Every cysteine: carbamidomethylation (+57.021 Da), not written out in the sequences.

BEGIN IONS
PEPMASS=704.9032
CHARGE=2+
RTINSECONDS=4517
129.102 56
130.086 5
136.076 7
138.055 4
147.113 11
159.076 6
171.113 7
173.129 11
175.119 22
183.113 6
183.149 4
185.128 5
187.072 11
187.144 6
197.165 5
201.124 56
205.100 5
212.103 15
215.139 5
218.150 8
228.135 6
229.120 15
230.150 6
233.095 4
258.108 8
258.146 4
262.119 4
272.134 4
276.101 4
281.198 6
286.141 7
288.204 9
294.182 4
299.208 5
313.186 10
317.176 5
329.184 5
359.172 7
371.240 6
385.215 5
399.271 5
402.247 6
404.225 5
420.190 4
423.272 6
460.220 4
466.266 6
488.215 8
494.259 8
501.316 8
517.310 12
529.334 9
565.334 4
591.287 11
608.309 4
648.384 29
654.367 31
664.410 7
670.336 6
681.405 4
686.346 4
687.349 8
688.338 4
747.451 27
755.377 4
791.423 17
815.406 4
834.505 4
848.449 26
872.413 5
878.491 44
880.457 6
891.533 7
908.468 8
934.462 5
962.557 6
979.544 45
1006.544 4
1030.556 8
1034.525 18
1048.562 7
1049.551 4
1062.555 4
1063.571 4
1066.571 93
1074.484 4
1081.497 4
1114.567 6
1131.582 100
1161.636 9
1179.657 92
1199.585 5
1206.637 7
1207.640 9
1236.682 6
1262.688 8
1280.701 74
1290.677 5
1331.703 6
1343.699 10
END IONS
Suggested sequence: KTLSTMVFVLNR (0.99)
Modifications: none; Mass error: +0.7 ppm; Intensity explained: 38%; Bonds covered: 10 of 11; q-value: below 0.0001; Precursor neutral mass: 1407.792 Da
Fragment assignments:
ion	m/z
y9	1066.571
y10	1179.657
y11	1280.701
y8	979.544
y7	878.491
y5	648.384
y6	747.451
y1	175.119
y10-H2O	1161.636
y4	501.316
y11-H2O	1262.688
y9-H2O	1048.562
y3	402.247
b2	230.150
y9-NH3	1049.551
y2-NH3	272.134

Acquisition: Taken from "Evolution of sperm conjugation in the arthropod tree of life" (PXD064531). The sample: organism: Cuerna striata; material: spermatostyles (pooled from several males); extract: SDS-PAGE gel slice, in-gel tryptic digest; fraction: gel slice 3. Proteolysis was carried out with trypsin. What were the spectra measured on? Orbitrap Fusion Lumos.